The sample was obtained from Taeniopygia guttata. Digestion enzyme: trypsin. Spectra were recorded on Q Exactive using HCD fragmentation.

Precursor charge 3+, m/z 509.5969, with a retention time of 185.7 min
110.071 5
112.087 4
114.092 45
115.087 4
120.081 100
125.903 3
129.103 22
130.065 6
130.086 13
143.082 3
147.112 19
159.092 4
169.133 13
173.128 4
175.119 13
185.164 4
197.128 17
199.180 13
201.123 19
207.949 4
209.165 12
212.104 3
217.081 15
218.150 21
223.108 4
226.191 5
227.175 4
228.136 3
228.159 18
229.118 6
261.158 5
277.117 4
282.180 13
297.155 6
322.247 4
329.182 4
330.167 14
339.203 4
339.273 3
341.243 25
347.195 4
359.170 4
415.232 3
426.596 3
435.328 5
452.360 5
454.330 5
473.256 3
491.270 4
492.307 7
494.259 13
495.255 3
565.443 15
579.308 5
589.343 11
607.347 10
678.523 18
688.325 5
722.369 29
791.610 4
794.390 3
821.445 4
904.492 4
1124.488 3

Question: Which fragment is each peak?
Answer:
Imm-F 120.08
y6 722.37
y1-H2O 129.10
y2 218.15
y1 147.11
y2-NH3 201.12
b2 217.08
b3 330.17
y4 494.26
y1-NH3 130.09
y5-H2O 589.34
y5 607.35
internal DI 229.12
internal IF 261.16
b6-H2O 688.33
y8-H2O 904.49
internal FE 277.12
y3-H2O 329.18
y3 347.20
y7 821.45

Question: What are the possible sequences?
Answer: TDIFQTVDLFEAK (confidence 0.99)

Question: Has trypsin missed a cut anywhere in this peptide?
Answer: No missed cleavages.

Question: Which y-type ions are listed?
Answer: y1, y2, y3, y4, y5, y6 and y7.

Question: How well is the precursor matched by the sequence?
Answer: The m/z should be 509.5961 in theory, so the error is +1.6 ppm.